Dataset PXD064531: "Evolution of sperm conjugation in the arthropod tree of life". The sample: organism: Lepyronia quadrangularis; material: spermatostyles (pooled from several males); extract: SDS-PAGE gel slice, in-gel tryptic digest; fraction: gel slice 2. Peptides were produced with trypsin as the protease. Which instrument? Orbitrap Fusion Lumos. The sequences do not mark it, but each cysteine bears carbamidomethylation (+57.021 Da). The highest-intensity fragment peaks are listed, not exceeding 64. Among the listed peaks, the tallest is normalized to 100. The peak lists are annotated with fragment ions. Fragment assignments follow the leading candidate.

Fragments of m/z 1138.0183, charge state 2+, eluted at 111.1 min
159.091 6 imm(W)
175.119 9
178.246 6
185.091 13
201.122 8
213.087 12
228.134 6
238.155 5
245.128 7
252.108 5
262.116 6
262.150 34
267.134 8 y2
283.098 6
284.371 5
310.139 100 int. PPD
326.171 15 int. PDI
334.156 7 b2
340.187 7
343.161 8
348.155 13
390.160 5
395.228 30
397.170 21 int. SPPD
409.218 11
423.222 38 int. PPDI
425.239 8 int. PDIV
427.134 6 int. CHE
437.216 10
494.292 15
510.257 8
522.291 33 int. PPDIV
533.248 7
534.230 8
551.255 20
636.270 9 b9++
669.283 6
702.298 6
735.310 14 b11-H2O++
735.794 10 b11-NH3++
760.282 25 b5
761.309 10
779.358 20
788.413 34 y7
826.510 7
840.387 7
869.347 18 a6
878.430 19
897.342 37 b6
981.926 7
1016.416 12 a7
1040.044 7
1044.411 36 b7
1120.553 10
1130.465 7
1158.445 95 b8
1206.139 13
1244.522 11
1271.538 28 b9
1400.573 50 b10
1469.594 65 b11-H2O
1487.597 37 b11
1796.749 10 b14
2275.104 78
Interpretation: FWCHEHFNLESPPDIVTF (prob. 99%)
Modifications: only the fixed ones; Elemental formula: C107H143N25O29S; Monoisotopic mass: 2274.0204 Da; Mass error: +0.7 ppm; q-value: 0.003; Precursor neutral mass: 2274.022 Da; Termini: one end was not made by the enzyme; Order not fixed by the main ion series: F1-W2, C3-E5, P12-D14, I15-V16, T17-F18